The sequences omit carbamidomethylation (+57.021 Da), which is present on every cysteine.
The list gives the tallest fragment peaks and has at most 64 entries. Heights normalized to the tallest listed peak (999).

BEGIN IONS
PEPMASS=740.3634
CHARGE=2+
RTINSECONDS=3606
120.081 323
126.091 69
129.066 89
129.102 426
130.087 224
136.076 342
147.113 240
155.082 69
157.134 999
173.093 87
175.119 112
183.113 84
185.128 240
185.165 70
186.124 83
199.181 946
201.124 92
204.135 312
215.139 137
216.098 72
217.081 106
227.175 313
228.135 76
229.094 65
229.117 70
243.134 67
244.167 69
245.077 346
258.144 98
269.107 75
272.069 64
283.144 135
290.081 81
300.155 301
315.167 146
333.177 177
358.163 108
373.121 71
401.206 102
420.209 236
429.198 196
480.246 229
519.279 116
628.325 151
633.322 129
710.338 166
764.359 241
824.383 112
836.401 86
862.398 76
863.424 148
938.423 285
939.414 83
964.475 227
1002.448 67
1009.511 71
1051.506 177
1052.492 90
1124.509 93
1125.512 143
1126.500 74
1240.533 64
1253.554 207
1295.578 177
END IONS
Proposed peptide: LIECTVMNVSGEK
Assignment confidence: 99%
Calculated mass: 1478.7109 Da; Intensity explained: 36%; Bond coverage: 10 of 12; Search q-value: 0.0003; Precursor neutral mass: 1478.712 Da
Fragment assignments:
* 199.181 = a2
* 129.102 = y1-18
* 227.175 = b2
* 764.359 = y7
* 147.113 = y1
* 420.209 = y4
* 964.475 = y9
* 130.087 = y1-17
* 1253.554 = y11
* 333.177 = y3
* 863.424 = y8
* 315.167 = y3-18
* 633.322 = y6
* 519.279 = y5
* 258.144 = y2-18
* 1124.509 = y10

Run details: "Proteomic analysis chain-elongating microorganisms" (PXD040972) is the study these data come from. Recorded for this sample: organism: Clostridium kluyveri-dominated enrichment culture; material: cell pellet; medium: mineral medium. The protease here was trypsin. Setup: Q Exactive, HCD.